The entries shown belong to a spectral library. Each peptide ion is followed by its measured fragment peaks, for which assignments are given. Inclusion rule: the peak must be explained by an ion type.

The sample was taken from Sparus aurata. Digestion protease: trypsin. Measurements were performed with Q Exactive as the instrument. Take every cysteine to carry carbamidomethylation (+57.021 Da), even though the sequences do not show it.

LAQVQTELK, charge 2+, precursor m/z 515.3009
[
72.081, 29 <imm(V)>
74.060, 10 <imm(T)>
84.045, 14 <imm(E-H2O)>
84.081, 9 <imm(K-NH3)>
86.097, 100 <imm(L/I)>
101.071, 39 <imm(Q)>
129.102, 16 <y1-H2O>
147.112, 18 <y1>
157.133, 38 <a2>
185.127, 24 <b2>
200.102, 9 <AQ internal>
260.195, 12 <y2>
313.185, 9 <b3>
414.232, 14 <y7-H2O(2+)>
490.284, 13 <y4>
601.314, 7 <y5-NH3>
618.341, 11 <y5>
717.409, 18 <y6>
828.442, 8 <y7-NH3>
845.467, 11 <y7>
916.503, 9 <y8>
]
How sure: 99%

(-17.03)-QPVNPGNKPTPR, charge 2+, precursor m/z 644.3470
[
101.071, 22 <imm(Q)>
175.118, 26 <y1>
181.096, 14 <a2>
197.128, 14 <PV internal>
209.091, 26 <b2>
214.117, 17 <VN internal>
269.124, 14 <NPG internal>
272.170, 22 <y2>
280.165, 14 <a3>
394.208, 14 <a4>
397.217, 16 <PGNK internal>
422.201, 26 <b4>
433.743, 72 <y8(2+)>
470.269, 72 <y4>
490.765, 15 <y9(2+)>
598.365, 16 <y5>
769.421, 27 <y7>
866.477, 100 <y8>
]
How sure: 99%

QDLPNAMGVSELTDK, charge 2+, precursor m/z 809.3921
[
129.102, 62 <y1-H2O>
147.112, 48 <y1>
216.097, 36 <a2>
226.081, 27 <b2-H2O>
244.092, 88 <b2>
283.139, 27 <PNA internal>
357.175, 64 <b3>
476.273, 33 <y4>
631.305, 31 <y12(2+)>
692.343, 30 <y6>
848.430, 54 <y8>
979.472, 36 <y9>
1050.508, 28 <y10>
1261.603, 100 <y12>
]
How sure: 99%

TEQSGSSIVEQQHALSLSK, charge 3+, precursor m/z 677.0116
[
147.112, 55 <y1>
201.122, 29 <SI internal>
203.101, 100 <a2>
229.117, 26 <VE internal>
231.096, 61 <b2>
234.143, 36 <y2>
359.153, 16 <b3>
434.258, 21 <y4>
570.801, 14 <y10(2+)>
618.378, 13 <y6>
620.332, 27 <y11(2+)>
720.390, 17 <y13(2+)>
755.438, 24 <y7>
792.417, 15 <y15(2+)>
835.932, 25 <y16(2+)>
836.437, 31 <y16(2+) 13C>
891.457, 34 <y17-NH3(2+)>
1011.548, 25 <y9>
1123.570, 21 <y10-NH3>
1140.592, 35 <y10>
1239.660, 39 <y11>
]
How sure: 99%

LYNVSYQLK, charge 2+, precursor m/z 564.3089
[
84.045, 4 <imm(Q-NH3)>
84.081, 10 <imm(K-NH3)>
86.097, 100 <imm(L/I)>
87.055, 9 <imm(N)>
101.071, 10 <imm(Q)>
129.102, 14 <y1-H2O>
130.086, 8 <y1-NH3>
136.075, 86 <imm(Y)>
147.112, 15 <y1>
186.123, 11 <NV-CO internal>
214.117, 8 <NV internal>
249.158, 63 <a2>
251.101, 4 <SY internal>
260.195, 13 <y2>
277.153, 17 <b2>
278.112, 10 <YN internal>
292.127, 5 <YQ internal>
371.227, 5 <y3-NH3>
379.159, 9 <SYQ internal>
388.253, 7 <y3>
391.195, 9 <b3>
551.316, 8 <y4>
638.347, 23 <y5>
737.414, 12 <y6>
834.430, 5 <y7-NH3>
851.457, 32 <y7>
1014.518, 7 <y8>
]
How sure: 99%